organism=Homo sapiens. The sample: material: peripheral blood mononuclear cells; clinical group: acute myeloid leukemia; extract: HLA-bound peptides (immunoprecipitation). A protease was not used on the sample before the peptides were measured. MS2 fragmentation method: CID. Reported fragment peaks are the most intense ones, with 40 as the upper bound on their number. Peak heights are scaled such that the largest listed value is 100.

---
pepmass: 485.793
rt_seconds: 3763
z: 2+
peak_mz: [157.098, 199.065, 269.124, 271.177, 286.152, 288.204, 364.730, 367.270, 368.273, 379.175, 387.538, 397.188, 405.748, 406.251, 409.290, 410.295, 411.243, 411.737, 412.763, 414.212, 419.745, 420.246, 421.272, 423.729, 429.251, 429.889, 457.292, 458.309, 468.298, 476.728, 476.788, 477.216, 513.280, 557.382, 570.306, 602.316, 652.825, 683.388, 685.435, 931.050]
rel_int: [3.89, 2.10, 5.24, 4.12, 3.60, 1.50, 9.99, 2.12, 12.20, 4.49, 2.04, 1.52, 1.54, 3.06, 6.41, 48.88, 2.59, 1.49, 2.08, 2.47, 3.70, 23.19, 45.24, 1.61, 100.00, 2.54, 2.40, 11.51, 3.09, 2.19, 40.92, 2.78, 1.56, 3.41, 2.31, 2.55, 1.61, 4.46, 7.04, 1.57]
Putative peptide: ERQVGLRL
Match confidence: 99%
Monoisotopic mass: 969.5720 Da
Intensity explained: 44%
Bonds covered: 7 of 7
Source protein: Ribosome biogenesis protein BOP1 (BOP1, Q14137)
Precursor neutral mass: 969.571 Da
Residues whose order the peaks leave open: none
Peak assignments: 288.204 = y2, 458.309 = y4, 557.382 = y5, 685.435 = y6, 421.272 = y7²⁺, 286.152 = b2, 414.212 = b3, 513.280 = b4, 570.306 = b5, 683.388 = b6, 420.246 = b7²⁺, 271.177 = y2-NH3, 412.763 = y7-NH3²⁺, 269.124 = b2-NH3, 397.188 = b3-NH3, 411.243 = b7-H2O²⁺, 411.737 = b7-NH3²⁺, 476.788 = prec-H2O²⁺, 157.098 = internal VG